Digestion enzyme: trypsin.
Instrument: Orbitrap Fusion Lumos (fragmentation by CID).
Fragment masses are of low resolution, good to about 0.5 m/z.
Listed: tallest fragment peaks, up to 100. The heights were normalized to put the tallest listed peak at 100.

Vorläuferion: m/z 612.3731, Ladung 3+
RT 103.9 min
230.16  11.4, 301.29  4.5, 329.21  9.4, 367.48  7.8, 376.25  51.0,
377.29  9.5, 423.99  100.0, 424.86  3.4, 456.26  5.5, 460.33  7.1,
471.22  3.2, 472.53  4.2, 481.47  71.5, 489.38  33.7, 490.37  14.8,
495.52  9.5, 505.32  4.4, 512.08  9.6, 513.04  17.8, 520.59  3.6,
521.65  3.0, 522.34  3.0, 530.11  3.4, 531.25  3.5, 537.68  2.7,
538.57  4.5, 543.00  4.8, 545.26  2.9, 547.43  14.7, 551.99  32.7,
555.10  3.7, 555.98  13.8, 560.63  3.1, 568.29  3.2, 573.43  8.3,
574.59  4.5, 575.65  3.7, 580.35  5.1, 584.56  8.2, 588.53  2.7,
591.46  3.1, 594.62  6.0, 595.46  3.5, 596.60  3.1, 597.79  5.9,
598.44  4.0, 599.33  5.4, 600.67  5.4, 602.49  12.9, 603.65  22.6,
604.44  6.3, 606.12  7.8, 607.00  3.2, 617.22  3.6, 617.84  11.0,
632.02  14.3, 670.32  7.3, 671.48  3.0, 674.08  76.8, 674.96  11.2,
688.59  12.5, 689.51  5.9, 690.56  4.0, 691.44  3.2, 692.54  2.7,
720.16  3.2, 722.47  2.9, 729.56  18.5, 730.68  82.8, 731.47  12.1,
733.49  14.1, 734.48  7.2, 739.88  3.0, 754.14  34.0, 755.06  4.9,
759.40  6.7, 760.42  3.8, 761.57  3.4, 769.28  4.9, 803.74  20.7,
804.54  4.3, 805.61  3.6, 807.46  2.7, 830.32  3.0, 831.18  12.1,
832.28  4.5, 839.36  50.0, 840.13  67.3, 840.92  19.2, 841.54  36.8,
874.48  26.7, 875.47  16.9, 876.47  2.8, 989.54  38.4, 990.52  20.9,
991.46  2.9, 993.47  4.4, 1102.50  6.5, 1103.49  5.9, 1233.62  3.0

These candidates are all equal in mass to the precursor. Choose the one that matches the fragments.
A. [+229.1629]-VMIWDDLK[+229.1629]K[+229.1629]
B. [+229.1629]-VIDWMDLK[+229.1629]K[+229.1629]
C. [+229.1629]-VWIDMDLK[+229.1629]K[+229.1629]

[+229.1629]-VMIWDDLK[+229.1629]K[+229.1629] (A).

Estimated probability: 99%
Marked peaks: {"423.99": "y3^2", "730.68": "b8^2", "481.47": "y4^2", "376.25": "y1", "989.54": "b6", "754.14": "y8^2", "551.99": "b7^2", "874.48": "b5", "990.52": "b6 isotope", "875.47": "b5 isotope", "632.02": "y6^2", "733.49": "y2", "688.59": "y7^2", "377.29": "y1 isotope", "495.52": "b6^2", "329.21": "b1", "573.43": "b3", "734.48": "y2 isotope", "460.33": "b2", "759.40": "b4", "1102.50": "b7", "301.29": "a1", "760.42": "b4 isotope"}